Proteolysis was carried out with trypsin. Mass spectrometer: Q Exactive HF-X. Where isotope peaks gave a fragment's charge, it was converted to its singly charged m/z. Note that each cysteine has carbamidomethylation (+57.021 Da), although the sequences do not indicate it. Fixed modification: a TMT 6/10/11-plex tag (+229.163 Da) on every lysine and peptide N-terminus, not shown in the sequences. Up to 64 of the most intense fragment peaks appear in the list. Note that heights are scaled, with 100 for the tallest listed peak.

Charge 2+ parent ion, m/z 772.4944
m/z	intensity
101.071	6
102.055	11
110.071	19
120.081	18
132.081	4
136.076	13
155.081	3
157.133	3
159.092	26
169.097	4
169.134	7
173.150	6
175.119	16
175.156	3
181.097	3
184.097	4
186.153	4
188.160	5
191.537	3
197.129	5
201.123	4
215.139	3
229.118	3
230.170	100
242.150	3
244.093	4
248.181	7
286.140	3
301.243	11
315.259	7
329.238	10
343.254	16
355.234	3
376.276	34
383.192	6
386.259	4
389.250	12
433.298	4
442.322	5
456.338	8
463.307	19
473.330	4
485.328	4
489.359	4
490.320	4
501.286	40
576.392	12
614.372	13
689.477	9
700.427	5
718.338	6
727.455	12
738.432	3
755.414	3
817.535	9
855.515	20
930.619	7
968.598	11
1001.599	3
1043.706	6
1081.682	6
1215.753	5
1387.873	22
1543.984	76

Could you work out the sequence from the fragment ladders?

Precursor at m/z 772.4944 and 2+, hence neutral mass 1542.974 Da.

y series | from C-terminus | start H2O + H+ (19.018):
y1 376.276: +357.258 = K(+229.16)
y2 463.307: +87.031 = S
y3 576.392: +113.085 = L/I
y4 689.477: +113.085 = L/I
y5 817.535: +128.058 = Q
y6 930.619: +113.084 = L/I
y7 1043.706: +113.087 = L/I
y9 1215.753: +172.047 = possibly D + G
Final y -> MH+: 328.23 = V with the terminal +229.16

b series | from N-terminus | start H+ (1.007):
b1 329.238: +328.231 = V with the terminal +229.16
b2 386.259: +57.021 = G
b3 501.286: +115.027 = D
b4 614.372: +113.086 = L/I
b5 727.455: +113.083 = L/I
b6 855.515: +128.060 = Q
b7 968.598: +113.083 = L/I
b8 1081.682: +113.084 = L/I
From: last b ion; to: whole peptide (MH+ - H2O); difference: 444.29 = possibly K(+229.16) + S

The peptide VGDIIQIISK is the match, with a theoretical mass of 1542.975 Da. The steps do not tell L from I, so the letters chosen there are not shown by the ladders.

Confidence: very strong
Matched peaks:
101.071 → Imm-Q
230.170 → intact tag
286.140 → GDI internal
301.243 → a1
329.238 → b1
355.234 → IIQ internal
376.276 → y1
386.259 → b2
463.307 → y2
501.286 → b3
576.392 → y3
614.372 → b4
689.477 → y4
727.455 → b5
817.535 → y5
855.515 → b6
930.619 → y6
968.598 → b7
1043.706 → y7
1081.682 → b8
1215.753 → y9
1543.984 → parent